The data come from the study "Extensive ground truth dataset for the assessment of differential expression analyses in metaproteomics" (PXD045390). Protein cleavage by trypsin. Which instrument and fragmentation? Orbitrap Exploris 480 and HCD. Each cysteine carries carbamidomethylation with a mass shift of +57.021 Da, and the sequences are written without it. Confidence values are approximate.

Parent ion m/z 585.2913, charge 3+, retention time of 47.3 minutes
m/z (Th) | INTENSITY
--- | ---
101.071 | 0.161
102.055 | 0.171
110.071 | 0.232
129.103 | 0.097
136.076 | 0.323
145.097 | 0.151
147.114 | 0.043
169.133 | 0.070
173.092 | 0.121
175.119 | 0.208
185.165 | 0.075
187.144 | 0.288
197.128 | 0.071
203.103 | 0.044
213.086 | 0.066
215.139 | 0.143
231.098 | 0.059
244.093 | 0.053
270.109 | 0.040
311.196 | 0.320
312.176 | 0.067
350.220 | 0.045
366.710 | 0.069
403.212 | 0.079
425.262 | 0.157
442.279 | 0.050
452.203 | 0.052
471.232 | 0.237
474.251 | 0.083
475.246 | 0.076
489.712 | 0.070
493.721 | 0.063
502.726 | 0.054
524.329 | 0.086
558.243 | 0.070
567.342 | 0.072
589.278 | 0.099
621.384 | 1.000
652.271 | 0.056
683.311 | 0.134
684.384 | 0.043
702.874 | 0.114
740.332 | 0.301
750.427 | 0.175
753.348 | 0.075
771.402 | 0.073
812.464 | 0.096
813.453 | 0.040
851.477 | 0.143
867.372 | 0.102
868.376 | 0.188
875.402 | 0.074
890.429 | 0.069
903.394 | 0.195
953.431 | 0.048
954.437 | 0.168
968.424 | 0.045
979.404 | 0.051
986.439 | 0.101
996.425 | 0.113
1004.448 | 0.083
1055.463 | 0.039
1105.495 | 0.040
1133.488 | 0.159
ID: GREQPN(+0.98)GYTEPVLHR
Confidence in the match: almost certain
Molecular formula: C75H116N24O25
Error: -1.3 ppm
Backbone bonds with an ion: 10 of 14
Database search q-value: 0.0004
Peaks accounted for: y1 +R at 175.119, y2 +H at 312.176, y3 +L at 425.262, y4 +V at 524.329, y5 +P at 621.384, y5(2+) at 311.196, y6 +E at 750.427, y7 +T at 851.477, b4 at 471.232, b6 +PN(+0.98) at 683.311, b7 +G at 740.332, b8 +Y at 903.394, b8(2+) at 452.203, b9 +T at 1004.448, b9(2+) at 502.726, b10 +E at 1133.488, y6-H2O(2+) at 366.710, b9-H2O at 986.439, b9-H2O(2+) at 493.721, b10-H2O(2+) at 558.243, a8 at 875.402, a10 at 1105.495, int. PV-CO at 169.133, int. PV at 197.128, int. TE-CO at 203.103, int. PN(+0.98) at 213.086, int. TE at 231.098, int. PN(+0.98)G at 270.109, int. VLH at 350.220, imm Q at 101.071, imm E at 102.055, imm H at 110.071, imm Y at 136.076